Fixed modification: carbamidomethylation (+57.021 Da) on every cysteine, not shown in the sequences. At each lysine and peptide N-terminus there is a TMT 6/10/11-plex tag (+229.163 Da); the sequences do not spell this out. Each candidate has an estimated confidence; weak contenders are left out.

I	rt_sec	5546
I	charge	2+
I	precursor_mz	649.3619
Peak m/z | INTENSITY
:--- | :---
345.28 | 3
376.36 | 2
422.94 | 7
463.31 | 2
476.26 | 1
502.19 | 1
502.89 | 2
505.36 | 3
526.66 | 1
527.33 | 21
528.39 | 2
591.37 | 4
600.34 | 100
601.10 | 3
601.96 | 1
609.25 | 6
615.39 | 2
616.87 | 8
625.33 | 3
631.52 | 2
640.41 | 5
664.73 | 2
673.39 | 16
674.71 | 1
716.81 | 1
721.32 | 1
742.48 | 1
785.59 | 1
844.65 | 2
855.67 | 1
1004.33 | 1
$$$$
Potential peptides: {"DLS[+79.9663]PISK": "99%"}
Chemical formula: C49[13C]8H99N10[15N]2O19P
Intensity explained: 75%
Bonds covered: 4 of 6
Taxon: Mus musculus
Labelled peaks: 345.28: b1; 376.36: y1; 463.31: y2; 527.33: b3-H3PO4; 528.39: b3-H3PO4 13C; 600.34: p-H3PO4^2; 625.33: b3; 640.41: p-H2O^2; 673.39: y4; 742.48: y5-H3PO4; 855.67: y6-H3PO4

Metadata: The sample was prepared from Mus musculus. The sample: material: striatum; treatment: L-DOPA; extract: phosphopeptide enrichment (Fe-NTA). Proteins were subjected to digestion with trypsin. Fragment spectra were generated by CID and measured on Orbitrap Fusion. Fragment masses are of low resolution, good to about 0.5 m/z.